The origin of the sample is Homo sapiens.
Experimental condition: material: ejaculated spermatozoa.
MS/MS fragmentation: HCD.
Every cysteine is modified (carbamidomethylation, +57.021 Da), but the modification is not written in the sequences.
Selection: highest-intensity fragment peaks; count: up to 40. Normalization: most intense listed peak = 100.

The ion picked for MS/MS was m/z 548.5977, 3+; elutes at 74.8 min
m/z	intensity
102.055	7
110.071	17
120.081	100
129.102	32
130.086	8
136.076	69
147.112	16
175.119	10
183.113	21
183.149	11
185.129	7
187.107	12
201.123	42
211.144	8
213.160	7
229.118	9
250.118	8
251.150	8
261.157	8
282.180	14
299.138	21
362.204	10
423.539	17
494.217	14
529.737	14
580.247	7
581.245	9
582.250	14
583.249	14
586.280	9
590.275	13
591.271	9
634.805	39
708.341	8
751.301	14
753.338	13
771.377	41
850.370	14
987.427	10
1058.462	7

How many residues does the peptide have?
14 amino acid residues.

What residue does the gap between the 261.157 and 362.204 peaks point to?
They sit 101.047 apart, and that matches threonine (T) (residue mass 101.048).

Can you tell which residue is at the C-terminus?
K (lysine).

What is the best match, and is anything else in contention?
  EVFPLAHVCNDTNK (prob. 0.99)

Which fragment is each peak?
120.081: immonium F
201.123: a(2)
634.805: y(11)²⁺
129.102: y(1)-H2O
423.539: y(11)³⁺
110.071: immonium H
147.112: y(1)
751.301: y(6)
529.737: y(9)²⁺
282.180: internal PLA
494.217: y(8)²⁺
850.370: y(7)
183.149: internal PL-CO
362.204: y(3)
987.427: y(8)
586.280: y(10)²⁺
229.118: b(2)
591.271: y(5)
211.144: internal PL
708.341: y(12)²⁺
130.086: y(1)-NH3
261.157: y(2)
1058.462: y(9)
102.055: a(1)
185.129: internal LA